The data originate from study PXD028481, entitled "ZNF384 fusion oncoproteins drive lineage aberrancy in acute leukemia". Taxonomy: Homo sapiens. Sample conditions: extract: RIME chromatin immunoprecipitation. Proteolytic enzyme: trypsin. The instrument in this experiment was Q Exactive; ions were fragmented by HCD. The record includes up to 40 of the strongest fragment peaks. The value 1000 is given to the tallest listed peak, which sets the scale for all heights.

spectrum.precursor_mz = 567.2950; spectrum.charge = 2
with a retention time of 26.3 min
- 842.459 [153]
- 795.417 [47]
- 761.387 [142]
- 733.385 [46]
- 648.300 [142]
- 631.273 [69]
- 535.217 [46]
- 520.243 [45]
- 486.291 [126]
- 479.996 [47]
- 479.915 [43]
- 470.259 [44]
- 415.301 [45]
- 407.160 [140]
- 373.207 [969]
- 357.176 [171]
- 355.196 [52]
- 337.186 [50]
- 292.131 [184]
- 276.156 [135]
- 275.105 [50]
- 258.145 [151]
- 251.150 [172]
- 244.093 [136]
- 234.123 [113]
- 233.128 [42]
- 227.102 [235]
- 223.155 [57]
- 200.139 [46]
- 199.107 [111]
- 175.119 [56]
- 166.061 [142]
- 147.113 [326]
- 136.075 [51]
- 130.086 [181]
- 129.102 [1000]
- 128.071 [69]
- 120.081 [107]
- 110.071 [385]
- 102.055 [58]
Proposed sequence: M(+31.99)KDQLLPEK
Confidence: 90%
PTMs: dioxidation on M1
Chemical formula: C48H84N12O17S
Calculated monoisotopic mass: 1132.5798 Da
Precursor mass error: -3.8 ppm
Explained intensity: 75%
Cleavages seen: 7 of 8
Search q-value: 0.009
Source protein: Zinc finger protein 384 (ZNF384, Q8TF68)
Taxon: Homo sapiens
Precursor neutral mass: 1132.575 Da
Fragment annotation:
m/z 129.102: y1-H2O
m/z 373.207: y3
m/z 147.113: y1
m/z 227.102: int. PE
m/z 292.131: b2
m/z 130.086: y1-NH3
m/z 357.176: int. DQL
m/z 842.459: y7
m/z 258.145: y2-H2O
m/z 761.387: b6
m/z 648.300: b5
m/z 407.160: b3
m/z 244.093: int. DQ
m/z 276.156: y2
m/z 486.291: y4
m/z 199.107: int. PE-CO
m/z 631.273: b5-NH3
m/z 102.055: immonium E
m/z 355.196: y3-H2O
m/z 275.105: b2-NH3
m/z 733.385: a6
m/z 535.217: b4
m/z 470.259: int. DQLL